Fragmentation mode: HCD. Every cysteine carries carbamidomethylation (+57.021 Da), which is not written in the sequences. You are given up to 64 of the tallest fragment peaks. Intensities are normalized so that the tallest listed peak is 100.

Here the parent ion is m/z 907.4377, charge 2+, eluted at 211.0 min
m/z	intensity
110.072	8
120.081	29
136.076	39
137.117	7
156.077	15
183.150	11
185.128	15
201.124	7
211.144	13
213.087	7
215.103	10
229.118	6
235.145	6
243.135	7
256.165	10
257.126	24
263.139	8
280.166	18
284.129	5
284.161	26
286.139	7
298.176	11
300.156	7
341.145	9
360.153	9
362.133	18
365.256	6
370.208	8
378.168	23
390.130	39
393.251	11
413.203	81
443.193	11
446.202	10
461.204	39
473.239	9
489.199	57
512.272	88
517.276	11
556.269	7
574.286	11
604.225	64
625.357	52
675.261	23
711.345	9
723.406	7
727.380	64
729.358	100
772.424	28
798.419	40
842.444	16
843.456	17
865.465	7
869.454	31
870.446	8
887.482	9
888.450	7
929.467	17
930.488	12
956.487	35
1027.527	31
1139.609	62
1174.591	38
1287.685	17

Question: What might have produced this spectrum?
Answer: (pyro)-QDYVDAPLSIPDFLTH, probability 0.99

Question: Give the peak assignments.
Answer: 110.072 is immonium H | 120.081 is immonium F | 136.076 is immonium Y | 156.077 is y1 | 257.126 is y2 | 280.166 is int PLS-H2O | 286.139 is int VDA | 298.176 is int PLS | 360.153 is int PDF | 362.133 is a3 | 370.208 is y3 | 378.168 is int DYV | 390.130 is b3 | 413.203 is int SIPD | 461.204 is a4 | 473.239 is int IPDF | 489.199 is b4 | 517.276 is y4 | 574.286 is int PDFLT | 604.225 is b5 | 675.261 is b6 | 711.345 is y6-H2O | 729.358 is y6 | 842.444 is y7 | 929.467 is y8 | 1139.609 is y10

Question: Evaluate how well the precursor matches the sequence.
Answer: Calc. m/z 907.4358, error +2.1 ppm.

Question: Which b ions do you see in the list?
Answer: b3, b4, b5 and b6.